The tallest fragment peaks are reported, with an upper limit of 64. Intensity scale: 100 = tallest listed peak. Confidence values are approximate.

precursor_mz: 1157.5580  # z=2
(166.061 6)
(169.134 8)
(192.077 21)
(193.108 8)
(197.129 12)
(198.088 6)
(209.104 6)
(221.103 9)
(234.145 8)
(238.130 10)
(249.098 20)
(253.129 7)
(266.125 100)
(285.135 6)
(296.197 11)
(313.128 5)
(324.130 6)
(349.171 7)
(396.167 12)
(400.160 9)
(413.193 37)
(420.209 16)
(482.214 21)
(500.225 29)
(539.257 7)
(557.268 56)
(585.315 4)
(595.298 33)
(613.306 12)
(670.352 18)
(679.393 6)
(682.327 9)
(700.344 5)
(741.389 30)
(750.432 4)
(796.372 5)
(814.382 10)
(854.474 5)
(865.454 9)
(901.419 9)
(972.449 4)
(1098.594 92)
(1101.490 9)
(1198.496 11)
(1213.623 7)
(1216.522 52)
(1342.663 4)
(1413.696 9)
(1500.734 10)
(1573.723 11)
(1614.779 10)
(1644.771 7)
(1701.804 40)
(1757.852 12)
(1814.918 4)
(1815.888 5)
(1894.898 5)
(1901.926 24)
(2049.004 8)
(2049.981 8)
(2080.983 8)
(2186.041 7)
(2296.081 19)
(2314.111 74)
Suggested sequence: [Carbamidomethyl]-AHFSISNSAEDPFIAIHADSK (confidence 0.80); else AH[Carbamidomethyl]FSISNSAEDPFIAIHADSK (confidence 0.05)
Positional isomers that this scan does not fully resolve.
Observed mass: 2313.101 Da
What each peak is (first sequence):
209.104 → int. HA
234.145 → y2
238.130 → a2
266.125 → b2
285.135 → int. HF
324.130 → int. HAD
349.171 → y3
413.193 → b3
420.209 → y4
482.214 → b4-H2O
500.225 → b4
539.257 → y5-H2O
557.268 → y5
585.315 → a5
595.298 → b5-H2O
613.306 → b5
670.352 → y6
679.393 → int. PFIAIH
682.327 → b6-H2O
700.344 → b6
741.389 → y7
796.372 → b7-H2O
814.382 → b7
854.474 → y8
901.419 → b8
972.449 → b9
1098.594 → y10
1101.490 → b10
1213.623 → y11
1216.522 → b11
1342.663 → y12
1413.696 → y13
1500.734 → y14
1573.723 → b14
1614.779 → y15
1644.771 → b15
1701.804 → y16
1757.852 → b16
1894.898 → b17
1901.926 → y18
2049.004 → y19
2080.983 → b19
2186.041 → y20
2314.111 → precursor

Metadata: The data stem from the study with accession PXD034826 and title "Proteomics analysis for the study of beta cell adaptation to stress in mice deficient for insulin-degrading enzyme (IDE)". Sample species: Mus musculus. The enzyme used for digestion was trypsin. The mass spectrometer used for acquisition was timsTOF. The peak lists were processed by MaxQuant, which moves fragments of known charge to their 1+ m/z.